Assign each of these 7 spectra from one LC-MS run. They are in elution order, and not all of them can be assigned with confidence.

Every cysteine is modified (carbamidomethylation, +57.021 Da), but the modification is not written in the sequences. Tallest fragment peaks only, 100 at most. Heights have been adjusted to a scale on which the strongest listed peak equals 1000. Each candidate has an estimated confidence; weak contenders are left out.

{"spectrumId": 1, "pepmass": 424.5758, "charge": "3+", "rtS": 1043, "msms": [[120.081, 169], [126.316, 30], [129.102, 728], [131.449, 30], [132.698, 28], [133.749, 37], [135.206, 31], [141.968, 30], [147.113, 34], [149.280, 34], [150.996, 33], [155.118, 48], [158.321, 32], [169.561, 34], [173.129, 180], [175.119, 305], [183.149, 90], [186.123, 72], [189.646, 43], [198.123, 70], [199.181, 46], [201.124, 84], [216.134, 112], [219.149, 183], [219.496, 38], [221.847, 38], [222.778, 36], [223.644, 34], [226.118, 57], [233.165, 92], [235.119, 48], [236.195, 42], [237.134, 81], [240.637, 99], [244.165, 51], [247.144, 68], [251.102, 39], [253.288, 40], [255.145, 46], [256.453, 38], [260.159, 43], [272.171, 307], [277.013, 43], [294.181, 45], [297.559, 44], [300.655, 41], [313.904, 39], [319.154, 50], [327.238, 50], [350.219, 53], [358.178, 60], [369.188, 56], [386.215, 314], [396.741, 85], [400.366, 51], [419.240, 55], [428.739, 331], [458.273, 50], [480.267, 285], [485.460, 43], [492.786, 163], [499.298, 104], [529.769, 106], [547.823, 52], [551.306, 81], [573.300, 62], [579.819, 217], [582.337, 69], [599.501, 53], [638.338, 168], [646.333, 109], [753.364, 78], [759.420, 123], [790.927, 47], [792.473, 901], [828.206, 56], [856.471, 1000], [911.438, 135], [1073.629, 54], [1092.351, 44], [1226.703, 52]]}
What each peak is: 175.119 y1 | 386.215 y3 | 499.298 y4 | 646.333 y5 | 759.420 y6 | 856.471 y7 | 428.739 y7(2+) | 492.786 y8(2+) | 579.819 y10(2+) | 201.124 b2 | 369.188 y3-NH3 | 582.337 y5-CH4SO | 792.473 y7-CH4SO | 396.741 y7-CH4SO(2+) | 547.823 y10-CH4SO(2+) | 173.129 a2 | 260.159 a3 | 358.178 PLM[Oxidation] internal
Ranked matches: {"ISSKPLM[Oxidation]LPNR": "90%", "ISSKPLM[Oxidation]LNPR": "10%"}
The order of two neighbouring residues is in doubt.

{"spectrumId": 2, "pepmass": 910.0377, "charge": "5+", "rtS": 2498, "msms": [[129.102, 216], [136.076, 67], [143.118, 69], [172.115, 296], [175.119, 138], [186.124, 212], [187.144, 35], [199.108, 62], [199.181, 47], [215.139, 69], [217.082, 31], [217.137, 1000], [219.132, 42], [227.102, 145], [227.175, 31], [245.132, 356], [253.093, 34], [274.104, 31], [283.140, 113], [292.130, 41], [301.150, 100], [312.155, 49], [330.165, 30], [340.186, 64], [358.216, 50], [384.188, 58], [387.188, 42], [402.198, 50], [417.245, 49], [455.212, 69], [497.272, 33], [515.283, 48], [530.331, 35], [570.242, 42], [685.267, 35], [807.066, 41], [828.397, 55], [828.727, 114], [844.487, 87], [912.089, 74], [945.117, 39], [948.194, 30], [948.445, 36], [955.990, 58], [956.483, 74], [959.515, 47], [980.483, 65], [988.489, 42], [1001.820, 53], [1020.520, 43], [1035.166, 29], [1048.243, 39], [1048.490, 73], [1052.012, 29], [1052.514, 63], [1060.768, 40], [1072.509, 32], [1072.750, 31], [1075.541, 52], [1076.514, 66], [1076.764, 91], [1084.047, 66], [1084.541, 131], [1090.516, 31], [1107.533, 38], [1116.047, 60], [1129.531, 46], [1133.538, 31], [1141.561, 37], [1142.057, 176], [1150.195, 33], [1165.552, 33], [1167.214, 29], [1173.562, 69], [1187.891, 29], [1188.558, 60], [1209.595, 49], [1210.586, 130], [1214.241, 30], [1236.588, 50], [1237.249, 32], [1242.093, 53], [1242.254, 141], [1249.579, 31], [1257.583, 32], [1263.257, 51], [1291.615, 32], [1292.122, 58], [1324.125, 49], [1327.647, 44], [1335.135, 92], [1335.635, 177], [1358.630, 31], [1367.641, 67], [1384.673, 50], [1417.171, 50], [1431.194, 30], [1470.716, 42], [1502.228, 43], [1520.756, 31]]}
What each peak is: 175.119 y1 | 417.245 y3 | 530.331 y4 | 844.487 y7 | 959.515 y8 | 1052.012 y18(2+) | 1116.047 y19(2+) | 1173.562 y20(2+) | 1242.093 y21(2+) | 828.397 y21(3+) | 1035.166 y27(3+) | 1150.195 y30(3+) | 1187.891 y31(3+) | 1263.257 y33(3+) | 245.132 b2 | 358.216 b3 | 1084.047 y19-CH4SO(2+) | 1107.533 y19-NH3(2+) | 1141.561 y20-CH4SO(2+) | 1358.630 y23-NH3(2+) | 217.137 a2 | 274.104 TDG internal | 301.150 DGK internal | 312.155 LTD-H2O internal | 330.165 LTD internal | 340.186 PEI internal | 387.188 LTDG internal | 402.198 TDGK internal | 455.212 PEID internal | 570.242 PEIDD internal | 685.267 PEIDDD internal | 136.076 imm. Y | 828.727 y21(3+) iso1 | 1052.514 y18(2+) iso1 | 1084.541 y19-CH4SO(2+) iso1
Ranked matches: {"MILTDGKPEIDDDTGLVSYHDQQGNAM[Oxidation]QINRDDVSQIIER": "90%"}

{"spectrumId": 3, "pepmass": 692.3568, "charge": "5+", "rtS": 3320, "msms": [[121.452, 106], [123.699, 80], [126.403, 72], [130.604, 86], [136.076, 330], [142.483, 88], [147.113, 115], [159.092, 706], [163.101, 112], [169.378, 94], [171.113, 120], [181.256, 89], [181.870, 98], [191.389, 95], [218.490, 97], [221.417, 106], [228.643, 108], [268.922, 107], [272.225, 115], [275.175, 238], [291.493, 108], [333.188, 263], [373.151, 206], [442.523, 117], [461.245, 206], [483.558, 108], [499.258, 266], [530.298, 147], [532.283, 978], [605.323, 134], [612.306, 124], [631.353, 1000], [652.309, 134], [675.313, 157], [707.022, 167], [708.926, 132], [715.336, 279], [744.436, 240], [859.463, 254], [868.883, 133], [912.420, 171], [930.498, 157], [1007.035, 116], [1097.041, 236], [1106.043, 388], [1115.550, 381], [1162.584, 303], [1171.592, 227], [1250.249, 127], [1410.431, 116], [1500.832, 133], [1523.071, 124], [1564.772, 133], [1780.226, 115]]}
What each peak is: 333.188 y3 | 461.245 y4 | 532.283 y5 | 631.353 y6 | 744.436 y7 | 859.463 y8 | 930.498 y9 | 715.336 b7 | 1171.592 b24(2+) | 912.420 b10-H2O | 1106.043 b23-H2O(2+) | 1162.584 b24-H2O(2+) | 171.113 LG internal | 373.151 WAD internal | 136.076 imm. Y | 159.092 imm. W
Ranked matches: {"AGTVRDDAGSLGGYLNLVHTSSGLWADIVAQGTR": "90%"}

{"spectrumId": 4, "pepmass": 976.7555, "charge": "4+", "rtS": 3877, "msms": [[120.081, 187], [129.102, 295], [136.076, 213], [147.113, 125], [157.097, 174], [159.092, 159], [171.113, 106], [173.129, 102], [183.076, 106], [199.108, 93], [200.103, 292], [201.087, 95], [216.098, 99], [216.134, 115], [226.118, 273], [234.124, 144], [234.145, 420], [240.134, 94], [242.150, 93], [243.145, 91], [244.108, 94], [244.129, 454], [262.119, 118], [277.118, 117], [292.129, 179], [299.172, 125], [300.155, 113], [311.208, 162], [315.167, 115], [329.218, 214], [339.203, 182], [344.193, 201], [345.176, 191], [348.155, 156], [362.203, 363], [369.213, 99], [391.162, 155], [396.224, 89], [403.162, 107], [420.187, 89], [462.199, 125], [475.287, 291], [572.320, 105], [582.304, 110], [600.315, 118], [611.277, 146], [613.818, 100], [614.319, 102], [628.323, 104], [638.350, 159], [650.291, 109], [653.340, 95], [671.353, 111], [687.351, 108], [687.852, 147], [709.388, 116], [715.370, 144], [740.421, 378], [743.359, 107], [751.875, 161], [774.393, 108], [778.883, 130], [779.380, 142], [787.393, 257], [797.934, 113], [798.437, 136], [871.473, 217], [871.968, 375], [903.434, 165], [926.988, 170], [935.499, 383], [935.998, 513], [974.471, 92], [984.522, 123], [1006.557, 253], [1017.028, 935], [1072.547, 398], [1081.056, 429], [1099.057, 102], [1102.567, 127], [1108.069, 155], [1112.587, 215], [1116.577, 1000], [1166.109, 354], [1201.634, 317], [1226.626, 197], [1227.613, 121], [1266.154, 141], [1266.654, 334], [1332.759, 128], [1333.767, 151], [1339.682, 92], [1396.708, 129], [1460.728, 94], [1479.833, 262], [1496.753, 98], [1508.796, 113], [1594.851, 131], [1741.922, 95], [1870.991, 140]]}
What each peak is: 147.113 y1 | 234.145 y2 | 362.203 y3 | 475.287 y4 | 638.350 y5 | 709.388 y6 | 1006.557 y9 | 1332.759 y12 | 1479.833 y13 | 740.421 y13(2+) | 1594.851 y14 | 797.934 y14(2+) | 1741.922 y15 | 871.473 y15(2+) | 935.499 y16(2+) | 1017.028 y17(2+) | 1081.056 y18(2+) | 1116.577 y19(2+) | 1166.109 y20(2+) | 1201.634 y21(2+) | 1266.154 y22(2+) | 1339.682 y23(2+) | 1396.708 y24(2+) | 1460.728 y25(2+) | 157.097 b2 | 244.129 b3 | 600.315 b6 | 671.353 b7 | 984.522 b10 | 1112.587 b11 | 1226.626 b12 | 613.818 b12(2+) | 687.351 b13(2+) | 751.875 b14(2+) | 787.393 b15(2+) | 344.193 y3-H2O | 345.176 y3-NH3 | 926.988 y16-NH3(2+) | 1072.547 y18-NH3(2+) | 1108.069 y19-NH3(2+) | 226.118 b3-H2O | 339.203 b4-H2O | 396.224 b5-H2O | 582.304 b6-H2O | 653.340 b7-H2O | 743.359 b14-NH3(2+) | 778.883 b15-NH3(2+) | 129.102 a2 | 216.134 a3 | 572.320 a6 | 171.113 LG internal | 183.076 EA-H2O internal | 200.103 AQ internal | 201.087 EA internal | 216.098 QS internal | 234.124 NF-CO internal | 242.150 LQ internal | 243.145 NK internal | 244.108 GW internal | 262.119 NF internal | 277.118 FE internal | 292.129 QY internal | 299.172 VAQ internal | 300.155 EAV internal | 315.167 GSLG internal | 348.155 FEA internal | 369.213 PSLA internal | 391.162 NFE internal | 420.187 QYQ internal | 462.199 NFEA internal | 120.081 imm. F | 136.076 imm. Y | 159.092 imm. W | 614.319 b12(2+) iso1 | 687.852 b13(2+) iso1 | 779.380 b15-NH3(2+) iso1 | 798.437 y14(2+) iso1 | 871.968 y15(2+) iso1 | 935.998 y16(2+) iso1 | 1266.654 y22(2+) iso1 | 1333.767 y12 iso1
Ranked matches: {"VGSLGWANKAQNFEAVAQYQFDFGLRPSLAYLQSK": "99%"}

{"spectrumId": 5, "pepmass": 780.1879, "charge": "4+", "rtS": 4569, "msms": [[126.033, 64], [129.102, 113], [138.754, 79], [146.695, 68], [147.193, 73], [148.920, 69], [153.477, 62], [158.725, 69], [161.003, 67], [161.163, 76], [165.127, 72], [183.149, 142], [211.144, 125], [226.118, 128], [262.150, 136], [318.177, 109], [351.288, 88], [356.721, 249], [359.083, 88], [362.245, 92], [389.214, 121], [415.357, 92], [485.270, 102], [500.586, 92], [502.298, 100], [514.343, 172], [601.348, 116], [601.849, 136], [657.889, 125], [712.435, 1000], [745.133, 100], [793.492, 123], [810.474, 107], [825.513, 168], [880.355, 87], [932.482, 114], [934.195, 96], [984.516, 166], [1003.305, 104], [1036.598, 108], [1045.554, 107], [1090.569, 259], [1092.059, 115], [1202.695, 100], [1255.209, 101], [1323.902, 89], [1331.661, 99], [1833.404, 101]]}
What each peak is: 318.177 y3 | 389.214 y4 | 502.298 y5 | 712.435 b6 | 356.721 b6(2+) | 825.513 b7 | 1090.569 b19(2+) | 934.195 b25(3+) | 129.102 y1-H2O | 485.270 y5-NH3
Ranked matches: {"ELVKELLQEECEPQKLAAALLPLLANGK": "60%", "none of these": "40%"}

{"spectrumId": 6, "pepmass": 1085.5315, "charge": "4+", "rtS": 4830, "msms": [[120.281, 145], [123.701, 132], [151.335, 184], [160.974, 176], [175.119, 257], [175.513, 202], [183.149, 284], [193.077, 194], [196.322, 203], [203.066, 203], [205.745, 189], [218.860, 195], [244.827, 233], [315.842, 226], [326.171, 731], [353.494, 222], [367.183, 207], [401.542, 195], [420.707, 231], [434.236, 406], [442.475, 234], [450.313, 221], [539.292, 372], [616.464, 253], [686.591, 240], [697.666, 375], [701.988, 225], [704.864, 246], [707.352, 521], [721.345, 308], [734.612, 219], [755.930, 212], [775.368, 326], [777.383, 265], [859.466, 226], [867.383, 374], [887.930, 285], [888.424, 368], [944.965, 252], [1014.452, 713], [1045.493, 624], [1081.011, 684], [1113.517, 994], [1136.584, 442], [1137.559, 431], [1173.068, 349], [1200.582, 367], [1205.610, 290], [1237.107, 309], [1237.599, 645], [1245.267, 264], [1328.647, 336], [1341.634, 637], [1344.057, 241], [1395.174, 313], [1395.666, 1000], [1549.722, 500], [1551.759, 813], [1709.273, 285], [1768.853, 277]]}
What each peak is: 175.119 y1 | 434.236 y4 | 707.352 y6 | 867.383 y7 | 1014.452 y8 | 1113.517 y9 | 1341.634 y11 | 1551.759 y13 | 539.292 b5 | 420.707 b8(2+) | 1200.582 b11 | 1549.722 b14 | 775.368 b14(2+) | 887.930 b16(2+) | 1045.493 b19(2+) | 1081.011 b20(2+) | 1137.559 b21(2+) | 1173.068 b22(2+) | 1237.107 b23(2+) | 1136.584 b11-CH4SO | 1328.647 b25-NH3(2+) | 203.066 SD internal | 326.171 DPI internal | 888.424 b16(2+) iso1 | 1237.599 b23(2+) iso1
Ranked matches: {"RPLGDM[Oxidation]PGVFNPHDPQLSDALAQVTDPIDIVFCCLGTTR": "90%"}

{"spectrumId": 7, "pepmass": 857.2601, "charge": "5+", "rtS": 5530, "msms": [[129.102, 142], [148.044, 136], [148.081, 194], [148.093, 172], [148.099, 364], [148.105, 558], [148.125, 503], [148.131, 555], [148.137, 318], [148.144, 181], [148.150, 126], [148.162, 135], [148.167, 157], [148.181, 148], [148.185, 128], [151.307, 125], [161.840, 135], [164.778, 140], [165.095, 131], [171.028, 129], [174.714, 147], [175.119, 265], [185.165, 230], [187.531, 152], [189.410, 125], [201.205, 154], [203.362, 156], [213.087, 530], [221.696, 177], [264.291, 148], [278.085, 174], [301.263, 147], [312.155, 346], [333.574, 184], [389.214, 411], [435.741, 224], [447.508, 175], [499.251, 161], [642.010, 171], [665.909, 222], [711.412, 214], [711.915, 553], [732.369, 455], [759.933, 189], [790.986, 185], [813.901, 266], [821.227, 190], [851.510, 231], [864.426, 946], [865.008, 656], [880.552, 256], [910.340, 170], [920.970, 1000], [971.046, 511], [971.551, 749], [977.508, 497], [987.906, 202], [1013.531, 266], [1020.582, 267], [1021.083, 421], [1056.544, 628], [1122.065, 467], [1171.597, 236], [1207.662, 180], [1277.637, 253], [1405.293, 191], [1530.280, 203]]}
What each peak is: 175.119 y1 | 389.214 y3 | 435.741 y7(2+) | 732.369 y12(2+) | 813.901 y13(2+) | 864.426 y14(2+) | 920.970 y15(2+) | 977.508 y16(2+) | 1056.544 y18(2+) | 1122.065 y19(2+) | 1171.597 y20(2+) | 1277.637 y22(2+) | 880.552 b8 | 711.412 b13(2+) | 759.933 b14(2+) | 865.008 b16(2+) | 971.046 b18(2+) | 1020.582 b19(2+) | 185.165 a2 | 213.087 PD internal | 312.155 PDV internal | 971.551 b18(2+) iso1 | 1021.083 b19(2+) iso1
Ranked matches: {"VITDKPIIKVPGCPPIPDVMSAIITYMVTFDRLPDVDR": "90%"}

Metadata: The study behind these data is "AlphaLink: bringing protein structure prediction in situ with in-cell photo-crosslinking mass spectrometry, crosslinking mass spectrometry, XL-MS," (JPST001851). The origin of the sample is Escherichia coli. Escherichia coli K12 cells were grown with the photo-reactive amino acid photo-leucine and UV crosslinked in vivo; the membrane fraction was digested and crosslinked peptides enriched by strong cation exchange and size-exclusion chromatography. The crosslinks serve as distance restraints for AlphaLink, a modified AlphaFold2 that integrates experimental contacts into structure prediction. Photo-leucine labelled E. coli UV-crosslinked in cells; membrane enrichment, SDS-PAGE in-gel trypsin digestion, SCX then SEC fractionation; C18 nanoLC on Orbitrap Fusion Lumos, DDA, decision-tree HCD, Orbitrap MS2. Experimental condition: run type: fraction series; strain: K12; material: cells; treatment: photo-leucine labelling and in-cell UV crosslinking; dose: 0.75 mM photo-leucine; time: 22 h growth; medium: M9 minimal medium with 0.2% glucose; extract: membrane fraction, crosslinked peptides enriched by SCX and SEC; fraction: SCX18_SEC6. Peptides were generated by digestion with trypsin. Analysis was carried out on Orbitrap Fusion Lumos.